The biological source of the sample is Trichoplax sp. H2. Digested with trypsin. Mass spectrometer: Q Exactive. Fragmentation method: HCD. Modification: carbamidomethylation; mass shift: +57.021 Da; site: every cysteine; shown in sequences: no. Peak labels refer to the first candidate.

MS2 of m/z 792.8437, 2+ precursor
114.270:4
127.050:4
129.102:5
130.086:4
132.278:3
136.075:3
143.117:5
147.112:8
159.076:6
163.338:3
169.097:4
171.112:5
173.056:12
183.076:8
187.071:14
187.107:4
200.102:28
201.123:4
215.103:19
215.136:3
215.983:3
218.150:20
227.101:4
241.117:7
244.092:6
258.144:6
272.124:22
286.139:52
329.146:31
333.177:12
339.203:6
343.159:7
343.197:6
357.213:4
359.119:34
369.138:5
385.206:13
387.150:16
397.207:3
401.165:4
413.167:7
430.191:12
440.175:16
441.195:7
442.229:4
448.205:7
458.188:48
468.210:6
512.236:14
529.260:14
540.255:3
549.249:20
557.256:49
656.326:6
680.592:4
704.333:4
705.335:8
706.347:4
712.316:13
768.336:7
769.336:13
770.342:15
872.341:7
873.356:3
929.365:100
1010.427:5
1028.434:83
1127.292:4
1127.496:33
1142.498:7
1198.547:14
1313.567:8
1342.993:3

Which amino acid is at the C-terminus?
Lysine, K.

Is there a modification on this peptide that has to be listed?
None to report.

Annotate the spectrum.
929.365 y8
1028.434 y9
286.139 VDA internal
557.256 b6
458.188 b5
1127.496 y10
272.124 b3
549.249 y5
218.150 y2
215.103 DV internal
387.150 b4
440.175 b5-H2O
1198.547 y11
187.071 DA internal
385.206 VDAV internal
712.316 y6
333.177 y3
430.191 y4-H2O
173.056 b2
147.112 y1
1313.567 y12
448.205 y4
872.341 y7
159.076 DA-CO internal
656.326 b7
369.138 b4-H2O
143.117 AV-CO internal
171.112 AV internal
129.102 y1-H2O
1010.427 y9-H2O
130.086 y1-NH3
201.123 y2-NH3
401.165 DVDA internal
187.107 DV-CO internal
136.075 imm. Y

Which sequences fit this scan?
#1 GDVDAVVGCYTDDAK, probability 99%
Likely co-fragmented peptide: AQEISGLDPDYAM(+15.99)R, charge 2, m/z 791.36; its peaks: b2 200.102, b3 329.146, b4 442.229, b5 529.260, y6 768.336